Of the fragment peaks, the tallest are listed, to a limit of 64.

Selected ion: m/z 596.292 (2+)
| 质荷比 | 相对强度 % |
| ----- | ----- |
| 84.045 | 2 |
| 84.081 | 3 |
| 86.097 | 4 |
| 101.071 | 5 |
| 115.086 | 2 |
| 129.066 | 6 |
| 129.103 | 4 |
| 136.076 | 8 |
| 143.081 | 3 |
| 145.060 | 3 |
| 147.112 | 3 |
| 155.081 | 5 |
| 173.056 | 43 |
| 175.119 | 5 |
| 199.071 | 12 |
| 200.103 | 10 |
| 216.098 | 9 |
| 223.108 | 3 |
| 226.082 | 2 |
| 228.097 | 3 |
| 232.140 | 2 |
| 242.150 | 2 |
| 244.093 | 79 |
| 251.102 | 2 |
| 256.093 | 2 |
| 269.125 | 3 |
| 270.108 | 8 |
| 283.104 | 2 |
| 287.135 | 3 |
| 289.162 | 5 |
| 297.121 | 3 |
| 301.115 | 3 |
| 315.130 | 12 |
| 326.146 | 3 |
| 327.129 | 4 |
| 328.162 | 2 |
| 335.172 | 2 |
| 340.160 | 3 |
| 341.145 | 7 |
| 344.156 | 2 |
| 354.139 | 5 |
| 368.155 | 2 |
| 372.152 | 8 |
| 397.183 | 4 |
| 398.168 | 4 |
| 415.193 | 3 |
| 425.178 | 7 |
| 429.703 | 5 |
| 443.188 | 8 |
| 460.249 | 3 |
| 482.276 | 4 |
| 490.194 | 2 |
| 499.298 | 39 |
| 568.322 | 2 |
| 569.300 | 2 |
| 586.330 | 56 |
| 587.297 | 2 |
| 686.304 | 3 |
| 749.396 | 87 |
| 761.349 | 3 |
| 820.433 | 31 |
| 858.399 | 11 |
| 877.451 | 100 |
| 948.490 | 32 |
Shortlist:
1. DGAAGAYSPLGGR, probability 99%
PTMs: none | Chemical formula: C50H78N16O18 | Theoretical neutral mass: 1190.5680 Da | Bond coverage: 10 of 12 | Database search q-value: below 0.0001 | Protein match: t-SNARE coiled-coil homology domain-containing protein (SMACR_07391, A0A8S8ZL40) | Species: Sordaria macrospora
Labelled peaks: immonium L/I 86.097; internal-GA-CO 101.071; internal-AA-CO 115.086; internal-GA 129.066; immonium Y 136.076; internal-AA 143.081; a2 145.060; b2 173.056; y1 175.119; internal-GAA 200.103; a3 216.098; internal-YS-CO 223.108; b3-H2O 226.082; y2 232.140; b3 244.093; internal-YS 251.102; a4 287.135; y3 289.162; b4-H2O 297.121; b4 315.130; a5 344.156; b5-H2O 354.139; b5 372.152; a6 415.193; b6-H2O 425.178; b6 443.188; y5-NH3 482.276; y5 499.298; y6-H2O 568.322; y6-NH3 569.300; y6 586.330; y7 749.396; y8 820.433; y9 877.451; y10 948.490

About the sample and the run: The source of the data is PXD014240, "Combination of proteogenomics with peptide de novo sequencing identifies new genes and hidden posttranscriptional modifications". Source species: Sordaria macrospora. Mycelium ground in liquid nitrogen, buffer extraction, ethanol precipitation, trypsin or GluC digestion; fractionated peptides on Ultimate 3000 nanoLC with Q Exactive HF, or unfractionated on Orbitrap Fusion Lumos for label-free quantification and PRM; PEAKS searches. Conditions of this sample: strain: R19027 (wild type); genotype: wild type; genome: PRJNA391581; material: mycelium; time: 7 days; medium: BMM liquid medium; method: trypsin digestion, pH 8. Proteolysis: trypsin.